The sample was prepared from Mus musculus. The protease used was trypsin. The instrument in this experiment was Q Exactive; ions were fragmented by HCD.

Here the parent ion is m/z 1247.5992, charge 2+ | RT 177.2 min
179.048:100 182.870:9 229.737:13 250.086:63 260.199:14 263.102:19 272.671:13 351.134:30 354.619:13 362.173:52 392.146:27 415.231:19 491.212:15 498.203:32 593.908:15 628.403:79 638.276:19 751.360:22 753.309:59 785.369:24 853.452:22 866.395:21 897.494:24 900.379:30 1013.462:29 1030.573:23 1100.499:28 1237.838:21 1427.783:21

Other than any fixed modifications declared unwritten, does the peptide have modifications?
Yes, it is modified: carbamidomethylation on C22.

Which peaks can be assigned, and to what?
y(1) +C(+57.02): 179.05
y(2) +A: 250.09
y(3) +T: 351.13
y(4) +F: 498.20
b(2) +FD: 263.10
b(3) +V: 362.17
b(5) +FE: 638.28
b(6) +D: 753.31
b(7) +F: 900.38
b(8) +I: 1013.46
b(9) +S: 1100.50
internal FED: 392.15
internal DVFE: 491.21

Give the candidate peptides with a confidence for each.
* FDVFEDFISPTTAAQTLLFTAC(+57.02): 0.99

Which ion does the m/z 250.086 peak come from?
The m/z 250.086 peak is y(2), meaning the last 2 residues (AC), charge 1+.